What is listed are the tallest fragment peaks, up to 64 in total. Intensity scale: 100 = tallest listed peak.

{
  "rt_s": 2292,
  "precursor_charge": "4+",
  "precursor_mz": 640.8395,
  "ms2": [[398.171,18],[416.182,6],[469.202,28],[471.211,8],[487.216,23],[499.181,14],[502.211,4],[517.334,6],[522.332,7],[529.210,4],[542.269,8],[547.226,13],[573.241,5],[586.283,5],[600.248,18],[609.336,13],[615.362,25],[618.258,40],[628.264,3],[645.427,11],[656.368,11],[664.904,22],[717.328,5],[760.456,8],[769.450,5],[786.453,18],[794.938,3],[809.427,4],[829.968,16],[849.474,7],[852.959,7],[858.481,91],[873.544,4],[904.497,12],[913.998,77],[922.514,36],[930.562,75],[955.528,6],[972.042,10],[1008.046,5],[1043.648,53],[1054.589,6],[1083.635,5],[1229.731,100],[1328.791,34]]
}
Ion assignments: 517.334 = y4 | 522.332 = y9(2+) | 529.210 = b6-18 | 547.226 = b6 | 600.248 = b7-18 | 615.362 = y10(2+) | 618.258 = b7 | 645.427 = y5 | 664.904 = y11(2+) | 717.328 = b8 | 760.456 = y6 | 786.453 = y13(2+) | 829.968 = y14(2+) | 849.474 = y15-18(2+) | 858.481 = y15(2+) | 873.544 = y7 | 913.998 = y16-17(2+) | 922.514 = y16(2+) | 930.562 = y8 | 972.042 = y17(2+) | 1043.648 = y9 | 1229.731 = y10 | 1328.791 = y11
Shortlist:
  MSAEGAAVQGSGWVWLGLDKELKK | 0.99
Formula: C115H182N30O34S; Theoretical neutral mass: 2559.3155 Da; Matched intensity: 77%; Backbone bonds with an ion: 14 of 23; Order taken from the database: M1-A6, G12-W13, E21-K24

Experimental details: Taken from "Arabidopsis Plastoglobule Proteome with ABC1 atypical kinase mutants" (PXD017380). organism=Arabidopsis thaliana. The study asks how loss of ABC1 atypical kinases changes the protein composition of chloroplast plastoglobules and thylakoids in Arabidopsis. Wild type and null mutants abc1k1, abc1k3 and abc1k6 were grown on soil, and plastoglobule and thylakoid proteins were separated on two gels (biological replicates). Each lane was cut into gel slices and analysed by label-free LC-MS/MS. Sample conditions: strain: Col-0; time: 2.5 weeks growth; medium: soil, 16 hour photoperiod. Proteolysis was carried out with trypsin. Data acquired on Q Exactive.